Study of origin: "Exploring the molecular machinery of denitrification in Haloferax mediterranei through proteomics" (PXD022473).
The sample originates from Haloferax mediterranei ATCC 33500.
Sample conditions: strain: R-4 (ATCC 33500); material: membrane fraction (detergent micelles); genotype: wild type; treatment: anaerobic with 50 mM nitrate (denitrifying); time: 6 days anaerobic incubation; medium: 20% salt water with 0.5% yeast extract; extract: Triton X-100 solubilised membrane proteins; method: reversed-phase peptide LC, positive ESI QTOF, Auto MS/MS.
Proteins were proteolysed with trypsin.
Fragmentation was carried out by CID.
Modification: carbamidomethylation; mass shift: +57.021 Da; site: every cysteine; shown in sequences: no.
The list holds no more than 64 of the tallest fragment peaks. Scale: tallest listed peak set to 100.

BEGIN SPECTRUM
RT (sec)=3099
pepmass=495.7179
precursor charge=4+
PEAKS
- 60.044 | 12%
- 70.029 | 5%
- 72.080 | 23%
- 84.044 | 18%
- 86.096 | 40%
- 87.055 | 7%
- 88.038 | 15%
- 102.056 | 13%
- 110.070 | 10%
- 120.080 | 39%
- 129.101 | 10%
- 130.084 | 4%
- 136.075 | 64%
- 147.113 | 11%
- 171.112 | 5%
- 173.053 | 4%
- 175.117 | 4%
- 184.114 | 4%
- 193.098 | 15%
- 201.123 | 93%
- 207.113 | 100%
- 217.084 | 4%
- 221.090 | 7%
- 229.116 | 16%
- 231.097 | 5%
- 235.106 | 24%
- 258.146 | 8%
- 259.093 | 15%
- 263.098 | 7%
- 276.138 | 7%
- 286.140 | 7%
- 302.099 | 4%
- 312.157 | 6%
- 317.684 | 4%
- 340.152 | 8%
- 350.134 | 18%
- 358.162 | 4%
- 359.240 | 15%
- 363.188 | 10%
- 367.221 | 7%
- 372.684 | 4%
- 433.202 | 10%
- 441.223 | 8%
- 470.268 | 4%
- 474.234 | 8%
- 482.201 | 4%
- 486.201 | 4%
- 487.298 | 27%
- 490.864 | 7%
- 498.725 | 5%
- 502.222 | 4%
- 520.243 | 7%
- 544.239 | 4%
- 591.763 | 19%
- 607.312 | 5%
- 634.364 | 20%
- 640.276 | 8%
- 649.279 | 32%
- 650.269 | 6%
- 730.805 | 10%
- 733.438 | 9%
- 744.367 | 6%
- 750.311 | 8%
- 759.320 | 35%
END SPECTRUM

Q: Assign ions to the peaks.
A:
147.113  y1
363.188  y3
607.312  y5
744.367  y6
372.684  y6++
441.223  y7++
498.725  y8++
591.763  y10++
649.279  y11++
730.805  y12++
759.320  y13++
544.239  y14+++
235.106  b2
350.134  b3
520.243  b5
129.101  y1-H2O
130.084  y1-NH3
258.146  y2-H2O
640.276  y11-H2O++
750.311  y13-H2O++
502.222  b5-H2O
60.044  a1
207.113  a2
171.112  internal IG
173.053  internal DG
193.098  internal GY-CO
201.123  internal DI-CO
221.090  internal GY
229.116  internal DI
286.140  internal DIG
302.099  internal DGE
84.044  immonium E-H2O
86.096  immonium L/I
88.038  immonium D
102.056  immonium E
110.070  immonium H
120.080  immonium F
136.075  immonium Y

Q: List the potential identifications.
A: SFDIGYDGEDHHIMSEK
Assignment confidence: secure, 99%
Probable co-eluting peptide: EEVFQALR/2 at m/z 496.26, with y1 175.117, b2 259.093, b3 358.162, y3 359.240, y4 487.298, y5 634.364, y6 733.438